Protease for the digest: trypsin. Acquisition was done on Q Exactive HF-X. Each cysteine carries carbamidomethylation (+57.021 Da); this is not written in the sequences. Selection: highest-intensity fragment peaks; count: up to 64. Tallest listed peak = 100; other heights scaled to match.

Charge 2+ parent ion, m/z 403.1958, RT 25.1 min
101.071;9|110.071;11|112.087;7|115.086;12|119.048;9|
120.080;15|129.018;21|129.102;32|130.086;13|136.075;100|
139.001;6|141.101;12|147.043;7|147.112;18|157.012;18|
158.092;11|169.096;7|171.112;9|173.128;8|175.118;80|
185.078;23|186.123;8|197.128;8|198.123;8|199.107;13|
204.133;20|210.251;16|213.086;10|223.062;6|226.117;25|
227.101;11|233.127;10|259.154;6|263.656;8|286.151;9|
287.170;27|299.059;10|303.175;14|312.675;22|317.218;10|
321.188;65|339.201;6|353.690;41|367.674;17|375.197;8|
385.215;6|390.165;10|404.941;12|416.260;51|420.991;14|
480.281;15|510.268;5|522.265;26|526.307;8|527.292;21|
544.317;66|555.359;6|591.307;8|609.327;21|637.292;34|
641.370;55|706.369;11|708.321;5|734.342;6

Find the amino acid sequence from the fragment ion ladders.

Given a precursor m/z of 403.1958 and a charge of 2+, the neutral mass equals 804.377 Da.

Reading the y ions from the C-terminus, with water plus a proton (19.018) as the start:
y1 175.118: +156.100 = R
y3 375.197: +200.079 = a gap that may be A + E (this step gives no order)
y4 522.265: +147.068 = F
y5 637.292: +115.027 = D
y6 734.342: +97.050 = P
Interval from the last y ion to the full peptide (MH+): 71.04 = A

Putting the steps together: APDF<gap 200.079>R. This is not a full sequence.

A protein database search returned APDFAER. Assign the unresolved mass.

AE weighs 200.080, for the gap of 200.079.
Calculated mass 804.377 Da; observed 804.377 Da.

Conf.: 95%
Interpreted peaks: y1 = 175.118, y3 = 375.197, y4 = 522.265, y5 = 637.292, y6 = 734.342, y6^2 = 367.674, b2 = 169.096, y1-17 = 158.092, y2-18 = 286.151, a2 = 141.101, imm R-17 = 112.087, imm F = 120.080